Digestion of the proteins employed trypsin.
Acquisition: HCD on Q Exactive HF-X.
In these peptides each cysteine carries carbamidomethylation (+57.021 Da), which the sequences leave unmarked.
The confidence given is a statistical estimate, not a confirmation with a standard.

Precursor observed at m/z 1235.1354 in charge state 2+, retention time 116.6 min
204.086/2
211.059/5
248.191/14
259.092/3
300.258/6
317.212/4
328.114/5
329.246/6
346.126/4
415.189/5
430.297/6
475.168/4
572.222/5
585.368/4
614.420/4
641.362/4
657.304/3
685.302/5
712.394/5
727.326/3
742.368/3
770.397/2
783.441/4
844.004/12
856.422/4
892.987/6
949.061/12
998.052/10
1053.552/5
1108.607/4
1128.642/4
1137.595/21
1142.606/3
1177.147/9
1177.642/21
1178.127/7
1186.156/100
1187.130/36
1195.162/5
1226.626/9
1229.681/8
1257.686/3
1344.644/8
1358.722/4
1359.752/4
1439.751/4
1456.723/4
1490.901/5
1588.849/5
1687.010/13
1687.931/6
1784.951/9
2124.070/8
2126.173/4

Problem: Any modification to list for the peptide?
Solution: Yes. To be listed: a SILAC label on K9, phosphorylation on S20 and a SILAC label on K22.

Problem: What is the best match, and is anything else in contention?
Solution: DTEEPLPVK(+4)ESDQTLAALLS(ph)PK(+4)
Match confidence: very strong, 99%

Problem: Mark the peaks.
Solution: y2 = 248.191, y3 = 415.189, y5 = 641.362, y6 = 712.394, y7 = 783.441, y13 = 1456.723, y14 = 1588.849, y15 = 1687.931, y16 = 1784.951, y16^2 = 892.987, y18^2 = 998.052, y21^2 = 1177.642, b3 = 346.126, b4 = 475.168, b5 = 572.222, b6 = 685.302, b10 = 1142.606, b12 = 1344.644, y3-98 = 317.212, y4-98 = 430.297, y6-98 = 614.420, y10-17 = 1108.607, y12-98 = 1229.681, y13-98 = 1358.722, y16-98 = 1687.010, y16-98^2 = 844.004, y18-98^2 = 949.061, y19-18^2 = 1053.552, y21-98^2 = 1128.642, b3-18 = 328.114, b20-98 = 2124.070, parent-98^2 = 1186.156, parent-17^2 = 1226.626, EE internal = 259.092

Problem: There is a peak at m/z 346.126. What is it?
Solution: The ion observed at m/z 346.126 is b3. It represents the first 3 residues (DTE), charge 1+.